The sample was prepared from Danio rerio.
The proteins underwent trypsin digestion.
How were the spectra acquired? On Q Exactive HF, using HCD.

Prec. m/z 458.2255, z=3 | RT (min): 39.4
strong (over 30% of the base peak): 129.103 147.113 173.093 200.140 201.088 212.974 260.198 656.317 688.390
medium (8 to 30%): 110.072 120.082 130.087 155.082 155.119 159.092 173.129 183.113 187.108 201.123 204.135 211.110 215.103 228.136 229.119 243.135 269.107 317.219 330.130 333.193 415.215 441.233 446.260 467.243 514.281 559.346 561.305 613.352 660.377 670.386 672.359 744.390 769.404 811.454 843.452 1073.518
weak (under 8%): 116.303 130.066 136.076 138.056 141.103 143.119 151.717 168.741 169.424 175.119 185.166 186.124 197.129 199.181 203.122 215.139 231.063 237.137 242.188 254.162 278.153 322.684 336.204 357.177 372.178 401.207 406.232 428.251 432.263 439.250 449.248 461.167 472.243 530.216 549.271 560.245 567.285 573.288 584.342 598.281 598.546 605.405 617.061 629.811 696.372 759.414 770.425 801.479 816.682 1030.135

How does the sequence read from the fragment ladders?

The 3+ precursor ion, m/z 458.2255, has neutral mass 1371.655 Da.

The y series is read from the C-terminus and starts from water plus a proton (19.018):
y1 147.113: +128.095 = K
y2 278.153: +131.040 = M
y3 415.215: +137.062 = H
y4 514.281: +99.066 = V
y5 613.352: +99.071 = V
y6 744.390: +131.038 = M
y7 843.452: +99.062 = V
y9 1073.518: +230.066 = tentatively D + D
Subtract the last y ion from the whole peptide (MH+): 299.14 = a gap that could be L/I + W

Beginning at a proton (1.007), read the b ions from the N-terminus:
b2 201.088: +200.081 = a gap that could be A + E
b? 530.216: +329.128 = a stretch of undetermined residues

Given the precursor mass, the b ion at 201.088 and the y ion at 1073.518 break bonds that are 99.06 apart: V

That gives <200.081>V<230.066>VMVVHMK; these steps do not settle the rest.

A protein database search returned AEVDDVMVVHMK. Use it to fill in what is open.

200.081 Da is AE, whose residues add up to 200.080.
230.066 Da is DD, whose residues add up to 230.054.
The whole peptide comes to 1371.653 Da, against 1371.655 measured.

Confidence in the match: 99%
Annotated peaks: 110.07 = immonium H | 129.10 = y1-H2O+ | 130.09 = y1-NH3+ | 147.11 = y1+ | 173.09 = a2+ | 201.09 = b2+ | 278.15 = y2+ | 330.13 = int. VDD | 336.20 = int. VVH | 415.22 = y3+ | 467.24 = int. MVVH | 514.28 = y4+ | 530.22 = b5+ | 613.35 = y5+ | 744.39 = y6+ | 843.45 = y7+ | 1073.52 = y9+